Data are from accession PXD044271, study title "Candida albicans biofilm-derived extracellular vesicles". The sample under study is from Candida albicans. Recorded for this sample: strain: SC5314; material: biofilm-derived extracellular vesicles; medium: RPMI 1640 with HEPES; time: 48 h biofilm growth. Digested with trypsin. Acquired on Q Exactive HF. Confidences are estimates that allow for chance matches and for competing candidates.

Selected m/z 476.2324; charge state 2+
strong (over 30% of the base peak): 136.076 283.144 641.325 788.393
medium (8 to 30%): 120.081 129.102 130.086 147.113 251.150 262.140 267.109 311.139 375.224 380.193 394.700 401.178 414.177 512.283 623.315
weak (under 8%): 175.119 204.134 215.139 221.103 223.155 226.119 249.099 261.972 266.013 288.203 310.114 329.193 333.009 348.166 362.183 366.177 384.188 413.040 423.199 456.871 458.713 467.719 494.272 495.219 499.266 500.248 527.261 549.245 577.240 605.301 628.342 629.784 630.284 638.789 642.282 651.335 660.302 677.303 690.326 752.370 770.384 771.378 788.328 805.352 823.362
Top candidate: YFEHLDK (very strong)
Modified residues: none
Formula: C45H62N10O13
Calculated mass: 950.4498 Da
Error: +0.5 ppm
Protein's organism: Candida albicans
Ions assigned: 136.076 (imm Y); 283.144 (a2); 788.393 (y6); 641.325 (y5); 512.283 (y4); 120.081 (imm F); 623.315 (y5-H2O); 129.102 (y1-H2O); 375.224 (y3); 414.177 (internal FEH); 147.113 (y1); 267.109 (internal EH); 130.086 (y1-NH3); 380.193 (internal EHL); 262.140 (y2); 394.700 (y6²⁺); 311.139 (b2); 251.150 (internal HL); 467.719 (parent-NH3²⁺); 527.261 (internal FEHL); 249.099 (internal EH-H2O); 805.352 (b6); 366.177 (internal HLD); 495.219 (internal EHLD); 223.155 (internal HL-CO); 362.183 (internal EHL-H2O); 770.384 (y6-H2O); 494.272 (y4-H2O); 549.245 (a4); 577.240 (b4); 690.326 (b5)
Likely co-fragmented peptide: REDVKEEETHDFLEK (4+), giving 401.178 (b3); 500.248 (b4); 628.342 (b5); 651.335 (y5)